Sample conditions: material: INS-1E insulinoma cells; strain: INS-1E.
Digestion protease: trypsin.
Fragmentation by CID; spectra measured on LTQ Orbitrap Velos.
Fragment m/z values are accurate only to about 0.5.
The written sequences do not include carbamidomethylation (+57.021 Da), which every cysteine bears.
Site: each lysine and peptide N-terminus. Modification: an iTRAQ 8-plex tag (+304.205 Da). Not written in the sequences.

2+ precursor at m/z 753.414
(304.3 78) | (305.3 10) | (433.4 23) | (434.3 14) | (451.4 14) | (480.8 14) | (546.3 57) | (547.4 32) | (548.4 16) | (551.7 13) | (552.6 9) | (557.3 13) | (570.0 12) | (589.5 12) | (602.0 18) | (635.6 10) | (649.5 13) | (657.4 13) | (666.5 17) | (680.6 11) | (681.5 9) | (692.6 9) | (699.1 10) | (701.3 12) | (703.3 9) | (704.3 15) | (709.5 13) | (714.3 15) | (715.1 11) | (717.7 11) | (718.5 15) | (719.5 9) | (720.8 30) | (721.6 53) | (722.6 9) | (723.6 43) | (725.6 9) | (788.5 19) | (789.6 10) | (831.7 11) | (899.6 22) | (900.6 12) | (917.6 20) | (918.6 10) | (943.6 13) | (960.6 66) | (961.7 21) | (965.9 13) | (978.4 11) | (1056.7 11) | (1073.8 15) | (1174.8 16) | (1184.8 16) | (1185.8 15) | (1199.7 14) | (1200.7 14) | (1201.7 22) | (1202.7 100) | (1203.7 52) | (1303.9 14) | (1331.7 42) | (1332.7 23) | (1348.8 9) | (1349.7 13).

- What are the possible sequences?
  #1 QRELEIEER, probability 0.99

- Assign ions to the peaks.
  1202.7 is b7 | 304.3 is y2 | 960.6 is b5 | 546.3 is y4 | 1203.7 is b7 M+1 | 1331.7 is b8 | 1332.7 is b8 M+1 | 433.4 is b1 or y3 | 899.6 is y7-H2O | 961.7 is b5 M+1 | 917.6 is y7 | 788.5 is y6 | 1184.8 is b7-H2O | 1073.8 is b6 or y8 | 718.5 is b3 | 943.6 is b5-NH3 | 589.5 is b2 | 900.6 is y7-H2O M+1 | 831.7 is b4 | 1056.7 is b6-NH3 or y8-NH3 | 789.6 is y6 M+1 | 918.6 is y7 M+1

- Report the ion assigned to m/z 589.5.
  At m/z 589.5: b2, corresponding to the first 2 residues (QR), charge 1+.